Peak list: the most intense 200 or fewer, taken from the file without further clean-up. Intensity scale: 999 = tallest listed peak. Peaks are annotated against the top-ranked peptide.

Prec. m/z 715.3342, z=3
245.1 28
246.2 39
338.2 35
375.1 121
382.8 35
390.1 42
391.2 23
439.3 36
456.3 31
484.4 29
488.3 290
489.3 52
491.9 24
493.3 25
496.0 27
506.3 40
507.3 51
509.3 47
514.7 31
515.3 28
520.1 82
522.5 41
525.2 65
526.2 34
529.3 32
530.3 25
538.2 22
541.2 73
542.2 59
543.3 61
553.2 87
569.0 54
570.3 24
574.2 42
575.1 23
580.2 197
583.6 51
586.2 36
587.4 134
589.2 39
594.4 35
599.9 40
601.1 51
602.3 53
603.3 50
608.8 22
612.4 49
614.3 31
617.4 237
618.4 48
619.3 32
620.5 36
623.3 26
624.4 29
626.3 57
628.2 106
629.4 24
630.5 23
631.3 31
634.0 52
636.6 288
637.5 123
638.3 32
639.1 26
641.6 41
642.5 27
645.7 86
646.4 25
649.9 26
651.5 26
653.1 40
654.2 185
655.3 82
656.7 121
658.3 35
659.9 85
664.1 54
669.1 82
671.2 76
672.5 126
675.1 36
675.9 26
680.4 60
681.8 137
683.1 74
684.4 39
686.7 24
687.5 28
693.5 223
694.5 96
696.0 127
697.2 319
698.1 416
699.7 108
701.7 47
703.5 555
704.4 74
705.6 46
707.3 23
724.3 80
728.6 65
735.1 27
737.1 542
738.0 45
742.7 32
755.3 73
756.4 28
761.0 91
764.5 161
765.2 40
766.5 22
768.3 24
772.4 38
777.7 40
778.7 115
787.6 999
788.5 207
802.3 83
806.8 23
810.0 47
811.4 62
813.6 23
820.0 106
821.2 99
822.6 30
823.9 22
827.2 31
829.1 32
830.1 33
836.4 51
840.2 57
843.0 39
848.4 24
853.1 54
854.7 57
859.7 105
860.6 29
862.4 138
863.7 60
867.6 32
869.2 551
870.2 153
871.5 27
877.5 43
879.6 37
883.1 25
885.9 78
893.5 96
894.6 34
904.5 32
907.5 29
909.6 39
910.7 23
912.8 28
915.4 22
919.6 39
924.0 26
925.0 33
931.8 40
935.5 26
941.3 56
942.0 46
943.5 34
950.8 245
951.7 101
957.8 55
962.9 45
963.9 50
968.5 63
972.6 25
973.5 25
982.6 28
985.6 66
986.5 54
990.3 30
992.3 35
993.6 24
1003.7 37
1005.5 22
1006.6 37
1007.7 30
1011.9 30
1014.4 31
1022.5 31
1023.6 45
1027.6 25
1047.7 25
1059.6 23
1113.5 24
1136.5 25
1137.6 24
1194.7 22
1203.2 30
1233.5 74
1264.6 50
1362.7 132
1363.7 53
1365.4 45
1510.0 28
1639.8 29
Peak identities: 246.2 -> y2+ +AR | 375.1 -> y3+ +E | 488.3 -> y4+ +I | 617.4 -> y5+ +E | 893.5 -> y7+ +EF | 1022.5 -> y8+ +E | 693.5 -> y11++ +IHI | 737.1 -> y12++ +S | 787.6 -> y13++ +T | 869.2 -> y14++ +Y | 950.8 -> y15++ +Y | 778.7 -> y13-H2O++ | 654.2 -> b5-H2O+ | 1362.7 -> b11-H2O+ | 681.8 -> b11-H2O++ | 820.0 -> b13-H2O++ | 672.5 -> b5+ or y16+++ | 764.5 -> y6+ or b12++ | 489.3 -> y4+ isotope | 618.4 -> y5+ isotope | 655.3 -> b5-H2O+ isotope | 894.6 -> y7+ isotope | 1363.7 -> b11-H2O+ isotope
Sequences that fit:
1. EDYYTSIHIEEFEIEAR | 99%
Mods: none; Molecular formula: C96H138N22O34; Theoretical neutral mass: 2142.9746 Da; Precursor error: +2.9 ppm; Matched intensity: 32%; Bond coverage: 11 of 16; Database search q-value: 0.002; Neutral mass: 2142.981 Da; Stretches of unproven order: E1-D2, I7-I9, E11-F12, A16-R17

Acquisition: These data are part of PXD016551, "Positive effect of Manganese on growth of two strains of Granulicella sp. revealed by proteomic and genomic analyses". The sample was obtained from Granulicella sp. Conditions of this sample: strain: 5B5; genome: CP046444; material: cells (cytosolic protein extract); time: day 4 of growth; medium: PSYL5 medium. Enzyme: trypsin. Instrument: LTQ Orbitrap Velos (fragmentation by CID). Fragment m/z values are accurate only to about 0.5.